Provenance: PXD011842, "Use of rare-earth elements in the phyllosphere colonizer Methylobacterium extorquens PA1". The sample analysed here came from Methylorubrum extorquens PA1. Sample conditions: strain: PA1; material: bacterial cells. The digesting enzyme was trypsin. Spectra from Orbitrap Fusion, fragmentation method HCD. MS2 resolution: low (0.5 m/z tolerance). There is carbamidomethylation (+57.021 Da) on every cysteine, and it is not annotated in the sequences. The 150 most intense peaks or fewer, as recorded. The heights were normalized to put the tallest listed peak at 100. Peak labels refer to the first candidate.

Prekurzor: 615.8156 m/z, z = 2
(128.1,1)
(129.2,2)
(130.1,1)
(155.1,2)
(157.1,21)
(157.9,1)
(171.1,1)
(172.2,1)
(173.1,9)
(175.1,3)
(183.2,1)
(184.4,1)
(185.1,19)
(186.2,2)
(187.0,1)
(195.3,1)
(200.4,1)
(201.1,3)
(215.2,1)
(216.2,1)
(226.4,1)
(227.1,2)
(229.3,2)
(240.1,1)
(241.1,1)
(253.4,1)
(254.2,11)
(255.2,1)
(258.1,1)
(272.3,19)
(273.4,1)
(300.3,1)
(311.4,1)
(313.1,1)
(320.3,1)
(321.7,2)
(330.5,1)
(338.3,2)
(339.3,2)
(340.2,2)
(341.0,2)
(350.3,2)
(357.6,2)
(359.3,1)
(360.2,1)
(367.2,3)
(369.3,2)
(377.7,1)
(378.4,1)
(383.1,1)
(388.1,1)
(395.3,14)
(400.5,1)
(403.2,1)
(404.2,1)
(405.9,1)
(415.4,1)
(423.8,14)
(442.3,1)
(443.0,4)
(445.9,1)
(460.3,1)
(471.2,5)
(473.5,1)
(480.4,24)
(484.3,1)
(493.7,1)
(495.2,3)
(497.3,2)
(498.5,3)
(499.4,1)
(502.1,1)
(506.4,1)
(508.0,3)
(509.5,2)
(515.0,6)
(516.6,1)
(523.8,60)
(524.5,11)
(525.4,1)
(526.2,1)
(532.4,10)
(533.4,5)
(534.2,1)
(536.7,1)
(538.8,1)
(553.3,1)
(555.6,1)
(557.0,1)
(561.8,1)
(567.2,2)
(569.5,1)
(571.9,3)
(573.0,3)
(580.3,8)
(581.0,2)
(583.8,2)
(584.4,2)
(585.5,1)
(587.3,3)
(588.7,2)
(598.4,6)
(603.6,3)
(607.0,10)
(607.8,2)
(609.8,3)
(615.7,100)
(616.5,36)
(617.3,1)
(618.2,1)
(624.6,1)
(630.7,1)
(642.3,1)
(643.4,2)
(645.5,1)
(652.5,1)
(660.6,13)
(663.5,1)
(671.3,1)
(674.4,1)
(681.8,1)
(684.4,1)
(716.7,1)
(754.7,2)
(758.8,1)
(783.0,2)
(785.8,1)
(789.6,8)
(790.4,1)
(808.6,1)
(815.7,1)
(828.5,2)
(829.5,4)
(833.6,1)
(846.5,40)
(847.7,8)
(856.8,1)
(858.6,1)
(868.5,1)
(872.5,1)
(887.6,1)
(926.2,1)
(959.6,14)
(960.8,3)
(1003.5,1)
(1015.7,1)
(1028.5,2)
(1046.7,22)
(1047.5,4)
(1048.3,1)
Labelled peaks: {"338.3": "y(2) +YR", "395.3": "y(3) +G", "532.4": "y(4) +H", "660.6": "y(5) +Q", "789.6": "y(6) +E", "846.5": "y(7) +G", "423.8": "y(7)++", "959.6": "y(8) +L", "480.4": "y(8)++", "1046.7": "y(9) +S", "523.8": "y(9)++", "580.3": "y(10)++ +L", "185.1": "b(2) +AL", "272.3": "b(3) +S", "643.4": "y(5)-NH3", "828.5": "y(7)-H2O", "829.5": "y(7)-NH3", "515.0": "y(9)-H2O++", "254.2": "b(3)-H2O", "607.0": "precursor-H2O++", "533.4": "y(4) M+1", "847.7": "y(7) M+1", "960.8": "y(8) M+1", "1047.5": "y(9) M+1"}
Best match: ALSLGEQHGYR (confidence 99%)
Mods: none
Calculated monoisotopic mass: 1229.6153 Da
Explained intensity: 47%
Cleavages seen: 9 of 10
Measured neutral mass: 1229.617 Da